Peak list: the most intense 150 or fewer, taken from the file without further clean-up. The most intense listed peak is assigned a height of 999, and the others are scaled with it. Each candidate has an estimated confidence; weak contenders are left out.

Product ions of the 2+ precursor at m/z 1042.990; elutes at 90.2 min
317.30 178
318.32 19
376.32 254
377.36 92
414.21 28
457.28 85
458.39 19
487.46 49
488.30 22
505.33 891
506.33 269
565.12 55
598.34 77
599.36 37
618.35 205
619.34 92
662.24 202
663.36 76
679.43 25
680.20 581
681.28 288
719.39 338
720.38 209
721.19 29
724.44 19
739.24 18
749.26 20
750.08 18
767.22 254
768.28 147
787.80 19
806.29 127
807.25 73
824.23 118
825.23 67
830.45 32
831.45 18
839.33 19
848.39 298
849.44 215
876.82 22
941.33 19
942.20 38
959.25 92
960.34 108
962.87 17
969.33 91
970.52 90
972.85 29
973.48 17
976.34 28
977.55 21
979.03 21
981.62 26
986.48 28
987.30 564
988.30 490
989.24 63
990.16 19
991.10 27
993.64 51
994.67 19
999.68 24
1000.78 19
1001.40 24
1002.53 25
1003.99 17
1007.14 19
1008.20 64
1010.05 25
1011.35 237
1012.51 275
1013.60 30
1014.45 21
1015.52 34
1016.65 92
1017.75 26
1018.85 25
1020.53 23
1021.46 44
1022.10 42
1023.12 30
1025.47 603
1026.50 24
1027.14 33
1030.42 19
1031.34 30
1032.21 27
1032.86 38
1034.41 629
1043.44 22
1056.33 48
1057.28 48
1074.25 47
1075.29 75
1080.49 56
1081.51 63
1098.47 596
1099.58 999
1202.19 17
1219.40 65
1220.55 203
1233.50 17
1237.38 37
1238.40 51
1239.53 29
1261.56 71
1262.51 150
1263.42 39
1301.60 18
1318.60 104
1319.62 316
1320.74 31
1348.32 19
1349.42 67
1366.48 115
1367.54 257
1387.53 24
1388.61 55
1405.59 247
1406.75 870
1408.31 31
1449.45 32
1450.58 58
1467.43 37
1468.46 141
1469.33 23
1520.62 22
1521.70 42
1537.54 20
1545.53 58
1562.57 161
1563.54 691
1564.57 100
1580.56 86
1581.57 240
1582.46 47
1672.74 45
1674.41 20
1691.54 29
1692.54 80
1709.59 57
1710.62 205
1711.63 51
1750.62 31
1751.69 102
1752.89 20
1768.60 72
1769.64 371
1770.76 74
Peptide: [TMT6plex]-SPC[Trioxidation]DSGYSYETIEK[TMT6plex] 85%
Modified residues: a TMT 6/10/11-plex tag on the N-terminus, trioxidation on C3 and a TMT 6/10/11-plex tag on K14
Chemical formula: C83[13C]8H139N17[15N]2O34S
Matched intensity: 43%
Bond coverage: 13 of 13
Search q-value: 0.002
From protein: Microtubule-associated protein 1B (Map1b, P14873)
Residues the ladder does not order: none
Assigned peaks: 505.33: y_2, 1098.47: y_7, 680.20: b_4, 987.30: b_7, 719.39: y_4, 848.39: y_5, 681.28: b_4 13C, 506.33: y_2 13C, 767.22: b_5, 376.32: y_1, 1405.59: y_10, 1011.35: y_6, 618.35: y_3, 662.24: b_4-H2O, 317.30: b_1, 1562.57: b_12-H2O, 768.28: b_5 13C, 806.29: b_6-H2O, 824.23: b_6, 1366.48: b_10, 1318.60: y_9, 1751.69: y_13-NH3, 377.36: y_1 13C, 619.34: y_3 13C, 969.33: b_7-H2O, 1580.56: b_12, 663.36: b_4-H2O 13C, 1768.60: y_13, 1261.56: y_8, 825.23: b_6 13C, 1219.40: b_9-H2O, 1081.51: y_7-NH3, 1709.59: b_13, 1080.49: y_7-H2O, 1388.61: y_10-NH3, 565.12: b_3, 1056.33: b_8-H2O, 1074.25: b_8, 1467.43: b_11, 1237.38: b_9, 1449.45: b_11-H2O, 830.45: y_5-H2O, 1750.62: y_13-H2O, 1691.54: b_13-H2O, 414.21: b_2, 1387.53: y_10-H2O, 1520.62: y_11, 749.26: b_5-H2O

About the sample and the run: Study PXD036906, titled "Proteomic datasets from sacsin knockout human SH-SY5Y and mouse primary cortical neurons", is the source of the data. Origin (species): Mus musculus. Digestion was done with trypsin. Method used for fragmentation: CID. Fragments were measured at unit resolution, so match them within 0.5 m/z.